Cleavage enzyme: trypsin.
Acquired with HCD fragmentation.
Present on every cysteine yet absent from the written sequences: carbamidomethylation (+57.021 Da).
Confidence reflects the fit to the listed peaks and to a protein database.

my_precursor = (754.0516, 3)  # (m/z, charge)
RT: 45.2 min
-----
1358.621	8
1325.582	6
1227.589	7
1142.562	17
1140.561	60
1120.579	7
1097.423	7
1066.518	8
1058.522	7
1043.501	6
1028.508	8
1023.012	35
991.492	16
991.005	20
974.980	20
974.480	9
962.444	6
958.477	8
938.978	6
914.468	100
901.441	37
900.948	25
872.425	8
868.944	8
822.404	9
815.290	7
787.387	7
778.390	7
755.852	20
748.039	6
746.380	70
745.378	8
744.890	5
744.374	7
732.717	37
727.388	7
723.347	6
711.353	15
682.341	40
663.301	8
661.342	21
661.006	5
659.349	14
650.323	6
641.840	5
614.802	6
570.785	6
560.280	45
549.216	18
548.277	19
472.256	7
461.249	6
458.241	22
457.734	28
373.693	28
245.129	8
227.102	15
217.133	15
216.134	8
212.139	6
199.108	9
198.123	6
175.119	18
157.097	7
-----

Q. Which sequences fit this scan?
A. KSPFGGLGTM(+15.99)KPEPAPTSAGASR
Confidence in the match: near certain

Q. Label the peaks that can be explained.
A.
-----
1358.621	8 [?]
1325.582	6 [?]
1227.589	7 [?]
1142.562	17 [?]
1140.561	60 [y12]
1120.579	7 [b11]
1097.423	7 [?]
1066.518	8 [y22++]
1058.522	7 [?]
1043.501	6 [y11]
1028.508	8 [?]
1023.012	35 [y21++]
991.492	16 [b21-NH3++]
991.005	20 [b21-H2O++]
974.980	20 [y20++ M+1]
974.480	9 [y20++]
962.444	6 [?]
958.477	8 [?]
938.978	6 [?]
914.468	100 [y10]
901.441	37 [?]
900.948	25 [y19++]
872.425	8 [y18++]
868.944	8 [y19-CH4SO++]
822.404	9 [?]
815.290	7 [?]
787.387	7 [y16++]
778.390	7 [y16-H2O++]
755.852	20 [?]
748.039	6 [precursor-H2O+++]
746.380	70 [y8]
745.378	8 [?]
744.890	5 [?]
744.374	7 [?]
732.717	37 [precursor-CH4SO+++]
727.388	7 [?]
723.347	6 [?]
711.353	15 [y22+++]
682.341	40 [y21+++]
663.301	8 [?]
661.342	21 [?]
661.006	5 [?]
659.349	14 [?]
650.323	6 [?]
641.840	5 [?]
614.802	6 [?]
570.785	6 [y12++]
560.280	45 [?]
549.216	18 [?]
548.277	19 [y6]
472.256	7 [internal PFGGL]
461.249	6 [y5]
458.241	22 [?]
457.734	28 [y10++]
373.693	28 [y8++]
245.129	8 [internal PF]
227.102	15 [internal PE]
217.133	15 [internal PF-CO]
216.134	8 [b2]
212.139	6 [?]
199.108	9 [b2-NH3]
198.123	6 [b2-H2O]
175.119	18 [y1]
157.097	7 [b3++]
-----